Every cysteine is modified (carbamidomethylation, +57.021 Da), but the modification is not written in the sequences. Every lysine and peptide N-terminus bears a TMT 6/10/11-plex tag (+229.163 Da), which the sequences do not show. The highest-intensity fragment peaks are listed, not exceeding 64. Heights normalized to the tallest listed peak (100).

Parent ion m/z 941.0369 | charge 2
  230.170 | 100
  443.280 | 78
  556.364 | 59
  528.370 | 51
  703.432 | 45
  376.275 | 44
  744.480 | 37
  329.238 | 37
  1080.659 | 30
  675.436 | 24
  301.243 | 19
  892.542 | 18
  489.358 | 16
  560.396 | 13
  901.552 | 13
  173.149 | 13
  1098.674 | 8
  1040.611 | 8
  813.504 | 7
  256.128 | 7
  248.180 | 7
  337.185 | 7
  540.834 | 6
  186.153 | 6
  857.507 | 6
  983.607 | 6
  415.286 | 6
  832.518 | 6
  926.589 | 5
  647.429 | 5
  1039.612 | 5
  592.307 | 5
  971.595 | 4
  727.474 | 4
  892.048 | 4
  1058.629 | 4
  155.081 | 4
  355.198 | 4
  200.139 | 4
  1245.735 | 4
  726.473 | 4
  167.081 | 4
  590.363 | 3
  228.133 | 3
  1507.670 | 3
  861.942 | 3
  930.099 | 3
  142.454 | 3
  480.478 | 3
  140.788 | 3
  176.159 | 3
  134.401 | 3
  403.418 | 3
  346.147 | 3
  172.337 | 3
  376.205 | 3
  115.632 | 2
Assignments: 376.28 is y(1)+ +K; 489.36 is y(2)+ +L; 560.40 is y(3)+ +A; 647.43 is y(4)+ +S; 744.48 is y(5)+ +P; 329.24 is b(1)+ +V; 443.28 is b(2)+ +N; 556.36 is b(3)+ +L; 703.43 is b(4)+ +F; 857.51 is b(6)+ +PG; 726.47 is y(5)-H2O+; 813.50 is y(6)-H3PO4+; 926.59 is y(7)-H3PO4+; 983.61 is y(8)-H3PO4+; 1080.66 is y(9)-H3PO4+; 540.83 is y(9)-H3PO4++; 1039.61 is b(8)-H3PO4+; 301.24 is a(1)+; 415.29 is a(2)+; 528.37 is a(3)+; 675.44 is a(4)+; 892.05 is p-H3PO4++; 155.08 is int PG; 200.14 is int NL-CO; 228.13 is int NL; 256.13 is int PSA; 230.17 is tag ion
Suggested sequence: VNLFPGLS[+79.9663]PSALK
Certainty: very strong, 99%
Also possible: n/a
Modifications: phosphorylation on S8
Error: +0.8 ppm
Intensity explained: 80%
Bonds covered: 10 of 12
Stretches of unproven order: P5-G6, L7-S8

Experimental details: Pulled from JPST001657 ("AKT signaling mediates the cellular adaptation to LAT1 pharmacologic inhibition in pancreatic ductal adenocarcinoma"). The sample was obtained from Homo sapiens. Cleaved with trypsin. Mass spectrometer used: Q Exactive.